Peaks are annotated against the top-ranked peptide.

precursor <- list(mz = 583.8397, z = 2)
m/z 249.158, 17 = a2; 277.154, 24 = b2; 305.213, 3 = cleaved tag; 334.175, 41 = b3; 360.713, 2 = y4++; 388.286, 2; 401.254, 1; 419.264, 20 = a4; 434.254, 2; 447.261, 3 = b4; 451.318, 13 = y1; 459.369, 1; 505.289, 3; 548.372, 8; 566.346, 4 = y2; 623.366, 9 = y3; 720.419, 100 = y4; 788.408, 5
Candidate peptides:
1. YLGIPGDK(+304.21) (99%)
Monoisotopic mass: 1165.6668 Da; Precursor mass error: -1.6 ppm; Intensity explained: 91%; Bond coverage: 6 of 7; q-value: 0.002; Source protein: Thioredoxin reductase 1, cytoplasmic (TXNRD1, Q16881); Organism: Homo sapiens; Precursor neutral mass: 1165.665 Da; Residues the ladder does not order: Y1-L2

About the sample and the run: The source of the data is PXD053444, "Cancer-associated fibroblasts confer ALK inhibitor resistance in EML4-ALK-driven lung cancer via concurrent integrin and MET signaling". This sample is of Homo sapiens origin. Digestion of the proteins employed trypsin. Instrument used: Q Exactive.